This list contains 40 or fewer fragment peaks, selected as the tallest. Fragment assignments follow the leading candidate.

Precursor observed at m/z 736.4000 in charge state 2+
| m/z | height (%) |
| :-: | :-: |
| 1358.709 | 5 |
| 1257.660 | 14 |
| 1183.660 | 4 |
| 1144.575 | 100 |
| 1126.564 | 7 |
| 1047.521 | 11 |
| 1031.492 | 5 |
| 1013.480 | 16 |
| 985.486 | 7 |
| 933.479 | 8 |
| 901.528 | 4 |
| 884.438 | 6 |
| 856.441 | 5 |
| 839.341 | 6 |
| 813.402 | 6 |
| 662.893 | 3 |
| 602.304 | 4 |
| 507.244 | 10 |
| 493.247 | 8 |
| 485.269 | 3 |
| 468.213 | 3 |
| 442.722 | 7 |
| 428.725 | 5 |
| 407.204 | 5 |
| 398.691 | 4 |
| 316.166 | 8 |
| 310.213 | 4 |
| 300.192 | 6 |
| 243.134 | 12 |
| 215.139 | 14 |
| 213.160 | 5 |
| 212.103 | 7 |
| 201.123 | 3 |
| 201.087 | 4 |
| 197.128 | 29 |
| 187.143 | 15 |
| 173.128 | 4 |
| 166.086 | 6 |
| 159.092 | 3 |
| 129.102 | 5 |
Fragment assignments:
| m/z | ion |
|---|---|
| 933.479 | y8 |
| 1047.521 | y9 |
| 1144.575 | y10 |
| 1257.660 | y11 |
| 1358.709 | y12 |
| 215.139 | b2 |
| 243.134 | y2-H2O |
| 1126.564 | y10-H2O |
| 197.128 | b2-H2O |
| 310.213 | b3-H2O |
| 187.143 | a2 |
| 201.087 | int. AE |
| 212.103 | int. PN |
| 602.304 | int. PNSRF |
Assignment: ITLPNSRFPNAEL
Confidence: probable
PTMs: none | Elemental formula: C66H106N18O20 | Precursor mass error: +1.6 ppm | Intensity explained: 61% | Measured neutral mass: 1470.785 Da

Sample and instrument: The sample originates from Caenorhabditis elegans. Sample conditions: strain: syp-4::ha(ie29); gfp::cosa-1(meIs8); genotype: HA-tagged SYP-4, GFP-tagged COSA-1; material: meiotic nuclei from germline; time: young adult (48 hours after L1); medium: peptone-enriched nematode growth medium with E. coli OP50; treatment: bait: anti-HA antibody (SYP-4::HA); extract: anti-HA immunoprecipitation, in-gel digestion. The proteins had been digested by chymotrypsin.